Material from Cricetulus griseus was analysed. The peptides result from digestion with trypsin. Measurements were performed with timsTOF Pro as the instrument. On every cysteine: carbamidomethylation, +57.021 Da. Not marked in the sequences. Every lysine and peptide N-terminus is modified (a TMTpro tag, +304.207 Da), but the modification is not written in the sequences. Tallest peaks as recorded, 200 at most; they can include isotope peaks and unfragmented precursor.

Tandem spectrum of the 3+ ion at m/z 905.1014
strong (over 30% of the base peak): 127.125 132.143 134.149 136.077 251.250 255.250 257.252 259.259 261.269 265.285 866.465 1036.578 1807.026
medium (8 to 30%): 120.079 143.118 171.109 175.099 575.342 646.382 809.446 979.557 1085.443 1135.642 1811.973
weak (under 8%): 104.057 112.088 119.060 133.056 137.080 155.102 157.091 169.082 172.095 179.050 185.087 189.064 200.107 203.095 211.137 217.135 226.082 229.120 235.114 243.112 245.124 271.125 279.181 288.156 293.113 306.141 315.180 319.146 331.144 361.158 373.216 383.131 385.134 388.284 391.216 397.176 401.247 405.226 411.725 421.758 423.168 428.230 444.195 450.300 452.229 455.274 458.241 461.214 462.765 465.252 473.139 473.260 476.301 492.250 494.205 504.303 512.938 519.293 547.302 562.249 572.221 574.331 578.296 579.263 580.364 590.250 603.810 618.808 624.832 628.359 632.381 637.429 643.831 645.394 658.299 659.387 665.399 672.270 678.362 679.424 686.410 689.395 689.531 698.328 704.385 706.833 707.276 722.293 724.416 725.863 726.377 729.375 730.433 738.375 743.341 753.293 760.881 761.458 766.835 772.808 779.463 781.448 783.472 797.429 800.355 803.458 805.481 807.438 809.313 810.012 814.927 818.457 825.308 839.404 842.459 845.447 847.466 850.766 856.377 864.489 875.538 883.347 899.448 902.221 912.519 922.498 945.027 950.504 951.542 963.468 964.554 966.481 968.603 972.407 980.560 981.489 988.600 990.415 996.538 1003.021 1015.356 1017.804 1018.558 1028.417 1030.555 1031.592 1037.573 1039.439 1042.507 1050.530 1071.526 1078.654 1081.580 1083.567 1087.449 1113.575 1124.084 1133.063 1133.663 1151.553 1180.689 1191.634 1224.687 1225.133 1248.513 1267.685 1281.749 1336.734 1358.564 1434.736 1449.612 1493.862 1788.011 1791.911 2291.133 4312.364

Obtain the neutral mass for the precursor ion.
2712.282 Da, i.e. (m/z − 1.00728) × 3.

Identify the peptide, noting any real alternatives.
QAAAYGLGVMAQYGGDNYRPFC
ID confidence: 0.99

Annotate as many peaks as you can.
179.050 -> y1 +C; 423.168 -> y3 +PF; 579.263 -> y4 +R; 856.377 -> y6 +NY; 1028.417 -> y8 +GD; 1085.443 -> y9 +G; 1248.513 -> y10 +Y; 504.303 -> b2 +QA; 575.342 -> b3 +A; 646.382 -> b4 +A; 809.446 -> b5 +Y; 866.465 -> b6 +G; 979.557 -> b7 +L; 1036.578 -> b8 +G; 1135.642 -> b9 +V; 2291.133 -> b19; 562.249 -> y4-17; 1358.564 -> y11-18; 1018.558 -> b8-18; 781.448 -> a5; 331.144 -> MAQ internal; 494.205 -> MAQY internal; 112.088 -> imm. R-17; 120.079 -> imm. F; 136.077 -> imm. Y; 127.125 -> reporter; 132.143 -> reporter; 134.149 -> reporter; 137.080 -> imm. Y M+1; 980.560 -> b7 M+1; 1037.573 -> b8 M+1

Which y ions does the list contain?
y1, y3, y4, y6, y8, y9 and y10.

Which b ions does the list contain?
b2, b3, b4, b5, b6, b7, b8, b9 and b19.

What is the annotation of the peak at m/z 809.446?
Identity of m/z 809.446: b5 - the first 5 residues (QAAAY), charge 1+.